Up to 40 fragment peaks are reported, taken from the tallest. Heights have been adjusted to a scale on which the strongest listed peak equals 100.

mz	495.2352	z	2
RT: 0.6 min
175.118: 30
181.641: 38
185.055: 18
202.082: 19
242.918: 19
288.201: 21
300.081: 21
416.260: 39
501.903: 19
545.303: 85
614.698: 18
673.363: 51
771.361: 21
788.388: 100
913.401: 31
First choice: SNDQEQIR - 0.99
Modified residues: none; Formula: C38H64N14O17; Calculated mass: 988.4574 Da; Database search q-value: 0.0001; Protein match: DNA-binding protein RAP1 (RAP1, P11938); Observed mass: 988.456 Da
Fragment ions:
175.118: 30 <y1>
181.641: 38 <?>
185.055: 18 <b2-NH3>
202.082: 19 <b2>
242.918: 19 <?>
288.201: 21 <y2>
300.081: 21 <b3-NH3>
416.260: 39 <y3>
501.903: 19 <?>
545.303: 85 <y4>
614.698: 18 <?>
673.363: 51 <y5>
771.361: 21 <y6-NH3>
788.388: 100 <y6>
913.401: 31 <?>

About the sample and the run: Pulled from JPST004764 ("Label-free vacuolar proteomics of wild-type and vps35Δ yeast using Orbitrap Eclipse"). The origin of the sample is Saccharomyces cerevisiae. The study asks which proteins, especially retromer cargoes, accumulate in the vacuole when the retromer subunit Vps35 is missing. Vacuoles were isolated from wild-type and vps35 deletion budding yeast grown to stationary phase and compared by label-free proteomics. Conditions of this sample: strain: BY4741; material: isolated vacuoles; genotype: vps35 deletion; time: stationary phase. The protein sample was treated with trypsin for digestion. Tandem mass spectra were obtained on Orbitrap Eclipse by means of HCD fragmentation.